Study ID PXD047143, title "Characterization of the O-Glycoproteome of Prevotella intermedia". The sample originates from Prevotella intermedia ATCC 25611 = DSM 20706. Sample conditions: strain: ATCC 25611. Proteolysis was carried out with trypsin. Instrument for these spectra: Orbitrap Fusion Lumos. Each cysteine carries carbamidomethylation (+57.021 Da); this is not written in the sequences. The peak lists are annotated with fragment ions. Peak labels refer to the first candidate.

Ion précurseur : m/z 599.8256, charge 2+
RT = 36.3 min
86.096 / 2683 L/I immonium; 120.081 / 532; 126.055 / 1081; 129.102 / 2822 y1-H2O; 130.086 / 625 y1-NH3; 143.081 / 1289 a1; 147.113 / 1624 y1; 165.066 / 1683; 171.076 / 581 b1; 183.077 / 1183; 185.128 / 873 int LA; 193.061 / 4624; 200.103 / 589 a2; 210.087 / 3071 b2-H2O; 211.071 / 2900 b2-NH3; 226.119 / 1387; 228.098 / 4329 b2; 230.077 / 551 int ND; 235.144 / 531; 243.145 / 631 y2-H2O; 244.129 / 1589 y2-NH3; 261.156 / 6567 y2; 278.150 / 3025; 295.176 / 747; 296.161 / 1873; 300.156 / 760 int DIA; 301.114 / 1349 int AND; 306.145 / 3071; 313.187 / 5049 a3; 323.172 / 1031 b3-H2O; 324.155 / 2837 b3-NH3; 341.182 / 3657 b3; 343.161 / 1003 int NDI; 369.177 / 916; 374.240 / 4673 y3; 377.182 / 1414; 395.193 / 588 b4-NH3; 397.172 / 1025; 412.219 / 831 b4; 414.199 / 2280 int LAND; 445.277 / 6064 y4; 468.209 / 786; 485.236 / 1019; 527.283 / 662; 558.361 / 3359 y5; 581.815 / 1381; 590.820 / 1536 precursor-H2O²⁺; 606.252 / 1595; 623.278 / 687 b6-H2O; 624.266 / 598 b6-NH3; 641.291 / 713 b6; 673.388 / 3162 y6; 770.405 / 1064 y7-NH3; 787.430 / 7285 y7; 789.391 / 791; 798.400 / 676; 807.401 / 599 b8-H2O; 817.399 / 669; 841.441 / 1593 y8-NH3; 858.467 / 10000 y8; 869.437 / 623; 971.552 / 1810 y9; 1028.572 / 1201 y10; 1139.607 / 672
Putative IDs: {"[Acetyl]-QGLANDIALNK": 0.75, "something else": 0.25}
Neutral mass: 1197.637 Da